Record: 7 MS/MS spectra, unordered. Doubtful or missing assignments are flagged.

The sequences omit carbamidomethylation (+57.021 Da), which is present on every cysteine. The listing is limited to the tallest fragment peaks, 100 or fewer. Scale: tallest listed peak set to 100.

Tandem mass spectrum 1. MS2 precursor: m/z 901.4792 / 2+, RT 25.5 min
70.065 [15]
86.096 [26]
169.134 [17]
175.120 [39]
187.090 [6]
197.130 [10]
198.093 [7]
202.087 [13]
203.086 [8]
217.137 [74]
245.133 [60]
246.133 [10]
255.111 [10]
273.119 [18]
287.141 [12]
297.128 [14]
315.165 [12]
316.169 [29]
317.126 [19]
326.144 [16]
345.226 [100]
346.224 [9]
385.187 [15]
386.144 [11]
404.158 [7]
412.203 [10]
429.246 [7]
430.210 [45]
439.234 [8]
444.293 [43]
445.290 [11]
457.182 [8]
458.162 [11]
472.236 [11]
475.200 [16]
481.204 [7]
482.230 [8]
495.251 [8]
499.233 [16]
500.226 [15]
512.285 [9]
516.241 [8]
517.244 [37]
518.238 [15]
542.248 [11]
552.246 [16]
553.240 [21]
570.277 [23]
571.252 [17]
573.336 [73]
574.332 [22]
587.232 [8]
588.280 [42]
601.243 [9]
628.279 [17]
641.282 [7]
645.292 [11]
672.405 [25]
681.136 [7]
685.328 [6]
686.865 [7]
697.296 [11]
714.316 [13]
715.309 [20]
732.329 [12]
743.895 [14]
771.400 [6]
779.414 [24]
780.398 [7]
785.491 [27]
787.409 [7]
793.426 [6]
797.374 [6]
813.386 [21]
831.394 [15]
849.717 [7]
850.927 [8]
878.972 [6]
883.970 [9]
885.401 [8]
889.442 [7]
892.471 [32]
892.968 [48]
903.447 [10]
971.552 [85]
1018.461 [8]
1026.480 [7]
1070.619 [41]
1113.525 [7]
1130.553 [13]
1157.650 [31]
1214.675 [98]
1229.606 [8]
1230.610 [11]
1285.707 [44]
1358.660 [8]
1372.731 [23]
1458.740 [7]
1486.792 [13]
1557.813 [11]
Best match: LMANSAGSVADLVEVGIR (confident, 99%)
Modifications: none
Theoretical neutral mass: 1800.9404 Da
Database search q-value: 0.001
Fragment ions: 345.226: y_3, 1214.675: y_12, 971.552: y_9, 217.137: a_2, 573.336: y_5, 245.133: b_2, 892.968: precursor-NH3^2, 430.210: b_4, 1285.707: y_13, 444.293: y_4, 588.280: b_6, 1070.619: y_10, 175.120: y_1, 517.244: b_5, 892.471: precursor-H2O^2, 1157.650: y_11, 316.169: b_3, 785.491: y_7, 86.096: imm. L/I, 672.405: y_6, 779.414: y_16^2, 570.277: b_6-H2O, 1372.731: y_14, 813.386: b_9-H2O, 715.309: b_8-NH3, 317.126: int MAN, 273.119: int ANS, 628.279: b_7-NH3, 571.252: b_6-NH3, 499.233: b_5-H2O, 500.226: b_5-NH3, 831.394: b_9, 743.895: y_15^2, 1486.792: y_15, 1130.553: b_12, 714.316: b_8-H2O, 732.329: b_8, 315.165: int AGSV, 1557.813: y_16, 1230.610: b_13 M+1, 645.292: b_7, 412.203: b_4-H2O, 255.111: int ANS-H2O, 885.401: b_10-NH3, 1229.606: b_13, 1358.660: b_14, 203.086: int MA, 1113.525: b_12-NH3, 686.865: y_14^2, 404.158: int MANS

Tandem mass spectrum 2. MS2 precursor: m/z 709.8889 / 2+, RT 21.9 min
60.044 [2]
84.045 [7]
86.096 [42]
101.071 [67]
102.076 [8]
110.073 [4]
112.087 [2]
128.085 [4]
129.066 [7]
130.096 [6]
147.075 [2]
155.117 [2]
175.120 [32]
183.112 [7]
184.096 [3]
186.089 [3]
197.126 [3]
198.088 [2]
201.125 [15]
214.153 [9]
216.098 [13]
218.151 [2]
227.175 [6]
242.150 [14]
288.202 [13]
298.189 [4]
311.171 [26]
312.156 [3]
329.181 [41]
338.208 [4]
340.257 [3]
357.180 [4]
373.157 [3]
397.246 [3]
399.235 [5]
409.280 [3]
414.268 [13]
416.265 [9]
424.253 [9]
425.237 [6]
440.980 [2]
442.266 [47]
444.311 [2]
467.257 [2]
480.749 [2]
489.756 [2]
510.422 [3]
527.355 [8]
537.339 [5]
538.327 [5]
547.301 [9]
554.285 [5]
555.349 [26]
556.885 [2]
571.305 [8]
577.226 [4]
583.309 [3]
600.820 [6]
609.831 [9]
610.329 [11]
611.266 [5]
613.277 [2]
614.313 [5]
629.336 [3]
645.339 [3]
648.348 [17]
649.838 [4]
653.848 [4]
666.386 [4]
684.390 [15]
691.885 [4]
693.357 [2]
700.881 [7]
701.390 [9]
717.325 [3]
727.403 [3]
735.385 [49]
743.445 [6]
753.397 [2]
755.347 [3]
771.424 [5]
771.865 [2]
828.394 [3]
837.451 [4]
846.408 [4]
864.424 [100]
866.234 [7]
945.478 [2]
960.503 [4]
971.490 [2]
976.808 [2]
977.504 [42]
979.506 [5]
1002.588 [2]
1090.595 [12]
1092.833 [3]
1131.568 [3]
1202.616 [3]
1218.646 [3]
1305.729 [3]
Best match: LSQLLESTMQIR (confident, 99%)
Modifications: none
Theoretical neutral mass: 1417.7599 Da
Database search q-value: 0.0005
Fragment ions: 864.424: y_7, 101.071: imm. Q, 735.385: y_6, 442.266: b_4, 977.504: y_8, 86.096: imm. L/I, 329.181: b_3, 175.120: y_1, 555.349: b_5, 311.171: b_3-H2O, 648.348: y_5, 201.125: b_2, 684.390: b_6, 242.150: int QL, 288.202: y_2, 216.098: int SQ, 414.268: a_4, 1090.595: y_9, 610.329: y_10^2 M+1, 547.301: y_4, 214.153: int QL-CO, 416.265: y_3, 609.831: y_10^2, 424.253: b_4-H2O, 527.355: a_5, 84.045: imm. E-H2O, 183.112: b_2-H2O, 700.881: precursor-H2O^2, 600.820: y_10-H2O^2, 425.237: b_4-NH3, 227.175: int LL, 538.327: b_5-NH3, 771.424: b_7, 399.235: y_3-NH3, 537.339: b_5-H2O, 846.408: y_7-H2O, 666.386: b_6-H2O, 312.156: b_3-NH3, 1131.568: b_10, 1218.646: y_10, 60.044: imm. S, 480.749: y_8-NH3^2, 112.087: imm. R-NH3, 198.088: int SQ-H2O

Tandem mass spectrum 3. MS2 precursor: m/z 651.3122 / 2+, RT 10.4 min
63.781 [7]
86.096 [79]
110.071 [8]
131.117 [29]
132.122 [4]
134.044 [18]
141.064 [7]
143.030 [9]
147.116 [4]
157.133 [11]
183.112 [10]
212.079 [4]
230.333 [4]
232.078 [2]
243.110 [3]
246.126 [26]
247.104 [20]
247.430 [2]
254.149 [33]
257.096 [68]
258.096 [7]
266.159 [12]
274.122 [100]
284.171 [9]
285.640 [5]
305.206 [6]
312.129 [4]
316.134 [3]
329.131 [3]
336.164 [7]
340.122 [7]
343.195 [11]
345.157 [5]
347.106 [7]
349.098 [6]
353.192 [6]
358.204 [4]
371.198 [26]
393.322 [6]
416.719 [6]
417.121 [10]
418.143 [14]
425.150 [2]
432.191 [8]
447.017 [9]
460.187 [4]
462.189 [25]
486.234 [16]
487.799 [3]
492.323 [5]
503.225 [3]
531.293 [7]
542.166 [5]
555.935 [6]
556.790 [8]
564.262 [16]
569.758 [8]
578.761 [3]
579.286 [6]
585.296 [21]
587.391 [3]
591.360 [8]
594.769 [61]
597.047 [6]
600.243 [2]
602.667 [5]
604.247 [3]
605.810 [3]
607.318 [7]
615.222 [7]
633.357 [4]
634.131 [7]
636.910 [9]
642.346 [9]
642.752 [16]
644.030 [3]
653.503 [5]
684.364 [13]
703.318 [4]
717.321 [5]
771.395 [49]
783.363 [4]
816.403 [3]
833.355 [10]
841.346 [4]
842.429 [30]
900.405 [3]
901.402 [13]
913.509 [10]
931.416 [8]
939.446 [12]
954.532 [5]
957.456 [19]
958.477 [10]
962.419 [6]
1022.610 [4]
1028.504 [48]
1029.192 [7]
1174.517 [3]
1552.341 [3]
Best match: APKM(ox)ESGVDSHK (fairly confident, 90%)
Modifications: oxidation on M4
Theoretical neutral mass: 1300.6082 Da
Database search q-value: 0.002
Fragment ions: 371.198: y_3, 585.296: y_5, 486.234: y_4, 266.159: y_2-H2O, 284.171: y_2, 110.071: imm. H, 931.416: b_9, 353.192: y_3-H2O, 717.321: b_7, 503.225: y_9^2, 816.403: b_8

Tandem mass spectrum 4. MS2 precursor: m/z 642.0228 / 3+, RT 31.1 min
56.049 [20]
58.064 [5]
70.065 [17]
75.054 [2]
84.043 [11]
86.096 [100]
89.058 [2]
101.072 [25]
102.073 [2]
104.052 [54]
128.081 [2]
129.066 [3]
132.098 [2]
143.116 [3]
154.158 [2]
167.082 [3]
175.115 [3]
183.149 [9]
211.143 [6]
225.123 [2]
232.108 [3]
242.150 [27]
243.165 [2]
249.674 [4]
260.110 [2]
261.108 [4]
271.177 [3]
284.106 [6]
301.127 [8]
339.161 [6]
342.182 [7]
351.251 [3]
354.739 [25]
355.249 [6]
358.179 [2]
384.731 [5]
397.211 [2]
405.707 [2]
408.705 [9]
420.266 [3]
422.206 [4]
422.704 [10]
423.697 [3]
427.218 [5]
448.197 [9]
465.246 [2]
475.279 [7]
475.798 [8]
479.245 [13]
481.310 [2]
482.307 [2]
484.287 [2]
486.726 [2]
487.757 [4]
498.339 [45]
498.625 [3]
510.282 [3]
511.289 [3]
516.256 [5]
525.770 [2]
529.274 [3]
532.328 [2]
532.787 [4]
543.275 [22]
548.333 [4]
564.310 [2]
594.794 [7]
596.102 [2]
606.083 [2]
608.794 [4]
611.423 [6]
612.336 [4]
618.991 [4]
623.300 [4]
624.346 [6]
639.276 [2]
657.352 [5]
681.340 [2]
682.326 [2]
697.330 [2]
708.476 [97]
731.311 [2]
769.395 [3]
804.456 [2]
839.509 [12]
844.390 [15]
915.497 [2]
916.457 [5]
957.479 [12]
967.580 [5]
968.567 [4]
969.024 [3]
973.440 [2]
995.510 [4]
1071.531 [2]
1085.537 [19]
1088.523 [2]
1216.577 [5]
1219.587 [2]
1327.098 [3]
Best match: YHFPEGLLQMPIPLIR (confident, 99%)
Modifications: none
Theoretical neutral mass: 1923.0441 Da
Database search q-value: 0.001
Fragment ions: 86.096: imm. L/I, 708.476: y_6, 104.052: imm. M, 498.339: y_4, 242.150: int LQ, 101.072: imm. Q, 354.739: y_6^2, 543.275: b_9^2, 1085.537: b_9, 70.065: imm. P, 844.390: b_7, 479.245: b_8^2, 839.509: y_7, 957.479: b_8, 84.043: imm. E-H2O, 422.704: b_7^2, 448.197: b_3, 183.149: int PI-CO, 301.127: b_2, 342.182: int MPI, 611.423: y_5, 211.143: int PI, 1216.577: b_10, 967.580: y_8, 249.674: y_4^2, 608.794: b_10^2, 271.177: y_2-NH3, 420.266: y_7^2, 731.311: b_6, 481.310: y_4-NH3, 532.328: y_9-NH3^2, 102.073: imm. Q M+1, 484.287: y_8^2

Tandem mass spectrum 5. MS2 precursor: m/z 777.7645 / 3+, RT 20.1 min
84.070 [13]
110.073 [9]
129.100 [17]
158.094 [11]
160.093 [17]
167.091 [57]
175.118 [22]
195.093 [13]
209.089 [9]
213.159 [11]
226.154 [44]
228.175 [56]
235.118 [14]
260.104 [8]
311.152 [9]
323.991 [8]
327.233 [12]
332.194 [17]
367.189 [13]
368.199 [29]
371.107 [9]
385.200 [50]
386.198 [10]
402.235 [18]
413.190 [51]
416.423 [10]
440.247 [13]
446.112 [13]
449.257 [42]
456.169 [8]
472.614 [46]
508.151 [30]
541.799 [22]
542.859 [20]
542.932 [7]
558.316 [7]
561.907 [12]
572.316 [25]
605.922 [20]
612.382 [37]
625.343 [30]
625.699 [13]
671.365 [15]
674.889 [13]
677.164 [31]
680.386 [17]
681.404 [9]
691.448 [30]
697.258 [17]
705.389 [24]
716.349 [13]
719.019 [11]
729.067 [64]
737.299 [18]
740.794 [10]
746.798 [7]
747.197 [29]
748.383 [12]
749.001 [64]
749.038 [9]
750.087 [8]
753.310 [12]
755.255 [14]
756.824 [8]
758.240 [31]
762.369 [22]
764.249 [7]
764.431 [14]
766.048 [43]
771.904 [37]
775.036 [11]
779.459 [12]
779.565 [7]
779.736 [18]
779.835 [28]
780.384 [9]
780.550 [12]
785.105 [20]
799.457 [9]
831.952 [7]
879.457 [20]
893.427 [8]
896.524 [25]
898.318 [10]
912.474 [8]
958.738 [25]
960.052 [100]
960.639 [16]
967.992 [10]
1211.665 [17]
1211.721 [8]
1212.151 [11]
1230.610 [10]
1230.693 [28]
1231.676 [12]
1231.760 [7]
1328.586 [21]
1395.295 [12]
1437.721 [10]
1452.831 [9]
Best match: FAGHPAAQVKLEWPKVPSNVR (fairly confident, 90%)
Modifications: none
Theoretical neutral mass: 2330.2648 Da
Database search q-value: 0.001
Fragment ions: 960.052: y_17^2, 413.190: b_4, 385.200: a_4, 625.343: b_12^2, 896.524: y_8, 572.316: y_5, 175.118: y_1, 541.799: y_9^2, 762.369: b_8-H2O, 879.457: b_9, 1211.665: y_10, 440.247: y_8-NH3^2, 1231.676: b_12-H2O, 158.094: y_1-NH3, 110.073: imm. H, 1452.831: y_12, 780.384: b_8

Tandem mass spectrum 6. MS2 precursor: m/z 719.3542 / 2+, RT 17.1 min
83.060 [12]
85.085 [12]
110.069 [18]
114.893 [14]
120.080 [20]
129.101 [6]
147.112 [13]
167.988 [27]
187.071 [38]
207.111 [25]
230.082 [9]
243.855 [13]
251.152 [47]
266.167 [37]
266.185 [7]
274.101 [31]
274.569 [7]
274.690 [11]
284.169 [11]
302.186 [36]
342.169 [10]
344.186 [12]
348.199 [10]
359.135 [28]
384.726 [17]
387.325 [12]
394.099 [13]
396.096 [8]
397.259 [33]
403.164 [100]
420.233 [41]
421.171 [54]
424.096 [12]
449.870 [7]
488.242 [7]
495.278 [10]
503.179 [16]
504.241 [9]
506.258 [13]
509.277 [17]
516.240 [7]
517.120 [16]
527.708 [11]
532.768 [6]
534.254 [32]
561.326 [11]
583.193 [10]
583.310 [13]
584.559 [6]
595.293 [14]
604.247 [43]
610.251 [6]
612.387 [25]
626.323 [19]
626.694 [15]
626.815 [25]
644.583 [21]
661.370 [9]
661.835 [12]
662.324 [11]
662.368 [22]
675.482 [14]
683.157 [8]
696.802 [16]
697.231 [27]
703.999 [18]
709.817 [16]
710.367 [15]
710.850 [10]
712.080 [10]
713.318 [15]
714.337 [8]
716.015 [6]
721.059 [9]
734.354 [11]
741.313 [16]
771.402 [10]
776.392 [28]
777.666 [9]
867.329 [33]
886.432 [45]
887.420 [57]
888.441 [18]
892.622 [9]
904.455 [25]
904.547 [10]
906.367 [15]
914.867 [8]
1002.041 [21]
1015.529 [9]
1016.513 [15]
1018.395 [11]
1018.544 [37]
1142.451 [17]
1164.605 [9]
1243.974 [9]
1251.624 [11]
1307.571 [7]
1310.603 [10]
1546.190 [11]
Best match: not identified

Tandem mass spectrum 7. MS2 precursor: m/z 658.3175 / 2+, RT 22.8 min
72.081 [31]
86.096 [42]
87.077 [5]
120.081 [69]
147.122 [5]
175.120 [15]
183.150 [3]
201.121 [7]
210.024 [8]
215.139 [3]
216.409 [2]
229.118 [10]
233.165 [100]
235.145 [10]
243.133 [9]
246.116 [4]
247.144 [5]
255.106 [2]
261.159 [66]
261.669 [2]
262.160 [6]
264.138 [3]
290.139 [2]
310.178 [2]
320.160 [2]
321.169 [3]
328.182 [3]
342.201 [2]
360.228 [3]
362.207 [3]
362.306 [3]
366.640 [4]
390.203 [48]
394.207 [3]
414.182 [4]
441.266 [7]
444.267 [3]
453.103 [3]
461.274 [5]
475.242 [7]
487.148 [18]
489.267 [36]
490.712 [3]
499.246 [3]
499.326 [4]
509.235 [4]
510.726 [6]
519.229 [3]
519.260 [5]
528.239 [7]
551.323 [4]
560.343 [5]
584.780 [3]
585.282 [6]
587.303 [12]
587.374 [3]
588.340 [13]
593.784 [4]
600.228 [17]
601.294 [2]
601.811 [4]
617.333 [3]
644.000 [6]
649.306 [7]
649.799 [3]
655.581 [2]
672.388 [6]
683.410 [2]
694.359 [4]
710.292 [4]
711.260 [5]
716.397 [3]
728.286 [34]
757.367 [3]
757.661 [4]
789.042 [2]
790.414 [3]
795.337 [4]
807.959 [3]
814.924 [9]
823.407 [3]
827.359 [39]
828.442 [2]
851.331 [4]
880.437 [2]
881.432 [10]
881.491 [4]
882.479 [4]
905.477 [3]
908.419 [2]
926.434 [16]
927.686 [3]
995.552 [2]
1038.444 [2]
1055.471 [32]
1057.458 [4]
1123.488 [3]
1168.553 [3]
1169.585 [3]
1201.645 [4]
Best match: no confident match

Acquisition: The peptides come from proteins digested with trypsin. Spectra were acquired by CID fragmentation.